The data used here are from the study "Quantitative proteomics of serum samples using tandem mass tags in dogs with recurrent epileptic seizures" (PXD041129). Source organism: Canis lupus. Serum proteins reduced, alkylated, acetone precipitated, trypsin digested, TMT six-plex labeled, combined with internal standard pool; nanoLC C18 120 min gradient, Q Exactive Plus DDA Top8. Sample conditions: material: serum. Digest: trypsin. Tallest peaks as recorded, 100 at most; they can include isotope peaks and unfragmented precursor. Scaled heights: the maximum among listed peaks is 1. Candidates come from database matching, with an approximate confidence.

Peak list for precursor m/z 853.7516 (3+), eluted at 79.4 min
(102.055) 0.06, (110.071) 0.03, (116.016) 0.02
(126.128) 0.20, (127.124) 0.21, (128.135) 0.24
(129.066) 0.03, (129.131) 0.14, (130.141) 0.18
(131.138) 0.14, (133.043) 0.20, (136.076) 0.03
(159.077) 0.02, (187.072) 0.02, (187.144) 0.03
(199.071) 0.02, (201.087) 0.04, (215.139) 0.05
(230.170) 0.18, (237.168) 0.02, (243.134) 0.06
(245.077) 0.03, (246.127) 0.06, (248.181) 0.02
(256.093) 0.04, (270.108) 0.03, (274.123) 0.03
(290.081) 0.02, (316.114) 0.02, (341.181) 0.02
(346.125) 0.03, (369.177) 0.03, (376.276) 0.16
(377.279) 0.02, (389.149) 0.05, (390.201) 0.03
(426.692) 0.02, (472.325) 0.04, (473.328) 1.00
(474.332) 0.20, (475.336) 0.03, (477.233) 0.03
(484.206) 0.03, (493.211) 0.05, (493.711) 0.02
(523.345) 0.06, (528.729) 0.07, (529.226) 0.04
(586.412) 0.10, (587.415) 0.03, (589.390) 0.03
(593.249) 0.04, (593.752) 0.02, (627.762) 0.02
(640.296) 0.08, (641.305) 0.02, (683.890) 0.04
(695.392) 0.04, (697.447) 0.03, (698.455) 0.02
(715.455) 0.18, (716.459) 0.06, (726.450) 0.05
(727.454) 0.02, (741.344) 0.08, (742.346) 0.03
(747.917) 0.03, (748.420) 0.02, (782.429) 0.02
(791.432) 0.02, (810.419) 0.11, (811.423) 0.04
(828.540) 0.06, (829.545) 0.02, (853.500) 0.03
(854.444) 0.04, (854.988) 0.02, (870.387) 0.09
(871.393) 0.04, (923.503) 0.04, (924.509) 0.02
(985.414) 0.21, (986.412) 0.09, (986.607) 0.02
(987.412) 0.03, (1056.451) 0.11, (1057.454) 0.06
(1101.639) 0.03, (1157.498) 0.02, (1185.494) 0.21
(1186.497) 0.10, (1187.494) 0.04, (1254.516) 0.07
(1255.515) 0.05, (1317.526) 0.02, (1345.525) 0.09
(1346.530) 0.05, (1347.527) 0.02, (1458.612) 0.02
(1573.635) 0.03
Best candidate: (+229.16)-C(+57.02)SYTEDAEC(+57.02)IDGTIEIPK(+229.16) - 99%
PTMs: a TMT 6/10/11-plex tag on the N-terminus, carbamidomethylation on C1, carbamidomethylation on C9 and a TMT 6/10/11-plex tag on K18
Molecular formula: C103[13C]8H177N23[15N]2O39S2
Calculated monoisotopic mass: 2558.2286 Da
Backbone bonds with an ion: 16 of 17
Taxon: Canis lupus
Ion assignments: 102.055 imm E, 126.128 reporter ion, 127.124 reporter ion, 128.135 reporter ion, 129.131 reporter ion, 130.141 reporter ion, 131.138 reporter ion, 133.043 imm C(cam), 136.076 imm Y, 159.077 int. GT, 187.072 int. DA, 187.144 int. TI-28, 201.087 int. AE, 215.139 int. TI, 230.170 tag ion, 237.168 y2^2, 243.134 int. IE, 245.077 int. ED, 246.127 int. C(+57.02)I-28, 274.123 int. C(+57.02)I, 290.081 int. EC(+57.02), 316.114 int. EDA, 346.125 int. TED, 376.276 y1, 377.279 y1 isotope, 389.149 int. C(+57.02)ID, 390.201 b1, 473.328 y2, 474.332 y2 isotope, 475.336 y2 2nd isotope, 477.233 b2, 586.412 y3, 587.415 y3 isotope, 640.296 b3, 641.305 b3 isotope, 697.447 y4-18, 698.455 y4-18 isotope, 715.455 y4, 716.459 y4 isotope, 741.344 b4, 742.346 b4 isotope, 828.540 y5, 829.545 y5 isotope, 870.387 b5, 871.393 b5 isotope, 985.414 b6, 986.412 b6 isotope, 986.607 y7, 987.412 b6 2nd isotope, 1056.451 b7, 1057.454 b7 isotope, 1101.639 y8, 1157.498 a8, 1185.494 b8, 1186.497 b8 isotope, 1187.494 b8 2nd isotope, 1317.526 a9, 1345.525 b9, 1346.530 b9 isotope, 1347.527 b9 2nd isotope, 1458.612 b10, 1573.635 b11